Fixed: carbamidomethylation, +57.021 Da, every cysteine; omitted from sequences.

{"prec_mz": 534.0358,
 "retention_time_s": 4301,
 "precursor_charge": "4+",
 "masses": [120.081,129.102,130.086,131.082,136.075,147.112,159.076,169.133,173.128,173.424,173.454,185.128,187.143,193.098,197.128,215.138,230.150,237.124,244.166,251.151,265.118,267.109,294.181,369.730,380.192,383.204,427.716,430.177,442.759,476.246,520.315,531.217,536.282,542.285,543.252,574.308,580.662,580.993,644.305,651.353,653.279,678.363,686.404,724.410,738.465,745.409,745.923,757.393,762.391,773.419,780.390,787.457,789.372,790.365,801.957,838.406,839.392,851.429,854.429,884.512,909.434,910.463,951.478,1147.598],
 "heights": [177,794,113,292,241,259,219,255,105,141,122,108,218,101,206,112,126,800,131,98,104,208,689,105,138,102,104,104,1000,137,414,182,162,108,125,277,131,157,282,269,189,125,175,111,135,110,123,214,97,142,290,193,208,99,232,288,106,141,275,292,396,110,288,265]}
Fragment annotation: 147.112 -> y1 +K, 294.181 -> y2 +F, 653.279 -> y5 +DED, 838.406 -> y7 +GK, 951.478 -> y8 +L, 476.246 -> y8(2+), 1147.598 -> y10 +PV, 574.308 -> y10(2+), 383.204 -> y10(3+), 745.409 -> y13(2+) +ITK, 801.957 -> y14(2+) +L, 580.662 -> y15(3+) +H, 265.118 -> b2 +TY, 531.217 -> b4 +EH, 644.305 -> b5 +L, 757.393 -> b6 +I, 542.285 -> b9(2+) +TKP, 129.102 -> y1-H2O, 130.086 -> y1-NH3, 237.124 -> a2, 380.192 -> internal EHL, 543.252 -> internal YEHL, 120.081 -> F immonium, 136.075 -> Y immonium, 580.993 -> y15(3+) isotope
Best candidate: TYEHLITKPVLGKDEDFK
Confidence in the match: 99%
Modifications: none
Elemental formula: C98H153N23O30
Explained intensity: 46%
Protein match: Bifunctional glutamate/proline--tRNA ligase (EPRS1, P07814)
Location: 625-642
Observed mass: 2132.114 Da
Termini: one end was not made by the enzyme

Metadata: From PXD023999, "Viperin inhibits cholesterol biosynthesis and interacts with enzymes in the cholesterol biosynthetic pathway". Sample origin: Homo sapiens. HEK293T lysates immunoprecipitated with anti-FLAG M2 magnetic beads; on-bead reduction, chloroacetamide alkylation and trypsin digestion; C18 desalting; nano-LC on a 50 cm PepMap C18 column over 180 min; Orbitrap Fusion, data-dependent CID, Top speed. Sample details: strain: HEK293T; material: cells; genotype: 3x-FLAG empty vector; treatment: anti-FLAG pull-down; extract: anti-FLAG immunoprecipitation. The digestion used trypsin. Fragment spectra were generated by HCD and measured on Orbitrap Fusion.